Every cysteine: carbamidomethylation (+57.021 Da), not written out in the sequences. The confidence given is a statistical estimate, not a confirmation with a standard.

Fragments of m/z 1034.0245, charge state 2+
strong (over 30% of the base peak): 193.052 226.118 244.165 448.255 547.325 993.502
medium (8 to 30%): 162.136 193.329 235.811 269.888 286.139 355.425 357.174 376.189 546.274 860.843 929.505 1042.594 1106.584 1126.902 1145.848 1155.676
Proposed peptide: ATAVDFDQLLEM[+15.9949]VAVGFPK, probability 0.90
Molecular formula: C94H147N21O29S; Theoretical neutral mass: 2066.0394 Da; Precursor mass error: -2.4 ppm; Explained intensity: 70%; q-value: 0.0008; From protein: tRNA-2-methylthio-N(6)-dimethylallyladenosine synthase (miaB, A5FIU2); Location: 247-265; Taxon: Flavobacterium johnsoniae; Observed mass: 2066.034 Da; Order not fixed by the main ion series: A1-L9, E11-A14, G16-F17, P18-K19
Peak labels:
226.118	b3-H2O
244.165	y2
286.139	internal AVD
357.174	internal DQL
448.255	y4
547.325	y5
929.505	y9-CH4SO
993.502	y9
1042.594	y10-CH4SO
1106.584	y10
1155.676	y11-CH4SO

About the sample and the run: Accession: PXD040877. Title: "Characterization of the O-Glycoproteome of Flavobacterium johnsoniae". The sample derives from Flavobacterium johnsoniae UW101. The sample: strain: UW101; extract: SDS-PAGE gel bands, trypsin digest. The enzyme used for digestion was trypsin. The experiment used Orbitrap Fusion Lumos as its mass spectrometer.